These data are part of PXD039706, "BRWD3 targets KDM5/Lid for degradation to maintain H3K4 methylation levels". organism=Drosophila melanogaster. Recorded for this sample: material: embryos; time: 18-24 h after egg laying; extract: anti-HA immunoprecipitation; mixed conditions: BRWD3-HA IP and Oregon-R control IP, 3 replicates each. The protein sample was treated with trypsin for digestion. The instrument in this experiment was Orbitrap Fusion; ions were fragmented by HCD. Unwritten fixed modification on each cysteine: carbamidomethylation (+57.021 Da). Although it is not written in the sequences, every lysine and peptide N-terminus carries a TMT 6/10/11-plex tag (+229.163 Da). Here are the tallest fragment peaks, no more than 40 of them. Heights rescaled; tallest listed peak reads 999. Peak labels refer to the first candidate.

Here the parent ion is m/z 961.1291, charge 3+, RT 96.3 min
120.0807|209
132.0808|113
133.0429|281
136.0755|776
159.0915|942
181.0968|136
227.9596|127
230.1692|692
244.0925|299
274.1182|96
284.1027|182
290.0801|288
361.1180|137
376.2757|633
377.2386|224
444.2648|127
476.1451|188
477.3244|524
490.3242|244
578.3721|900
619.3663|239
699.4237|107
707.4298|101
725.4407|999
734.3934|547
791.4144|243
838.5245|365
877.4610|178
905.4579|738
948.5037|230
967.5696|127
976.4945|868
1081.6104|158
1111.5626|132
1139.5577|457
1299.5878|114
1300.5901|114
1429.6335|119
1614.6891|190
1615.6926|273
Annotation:
- 376.2757: y1
- 477.3244: y2
- 578.3721: y3
- 725.4407: y4
- 838.5245: y5
- 967.5696: y6
- 1081.6104: y7
- 377.2386: b1
- 490.3242: b2
- 619.3663: b3
- 734.3934: b4
- 791.4144: b5
- 905.4579: b6
- 976.4945: b7
- 1139.5577: b8
- 1299.5878: b9
- 1614.6891: b12
- 707.4298: y4-18
- 877.4610: a6
- 948.5037: a7
- 1111.5626: a8
- 244.0925: NE internal
- 290.0801: CE internal
- 361.1180: CEA internal
- 476.1451: CEAD internal
- 120.0807: imm(F)
- 133.0429: imm(C(cam))
- 136.0755: imm(Y)
- 159.0915: imm(W)
- 230.1692: intact tag
- 1300.5901: b9 iso1
- 1615.6926: b12 iso1
Leading candidate: FLEDGNAYCEADWNELFTTK
Probability correct: 0.99
Alternative assignments: none in contention
Modified residues: only the fixed ones
Calculated monoisotopic mass: 2880.3682 Da
Precursor error: -0.9 ppm
Share of listed intensity explained: 92%
Bond coverage: 17 of 19
From protein: PDZ and LIM domain protein Zasp (Zasp52, A1ZA47)
Residues: 2120-2139
Measured neutral mass: 2880.365 Da
Specificity: one end was not made by the enzyme
Order not shown by the fragments: E10-D12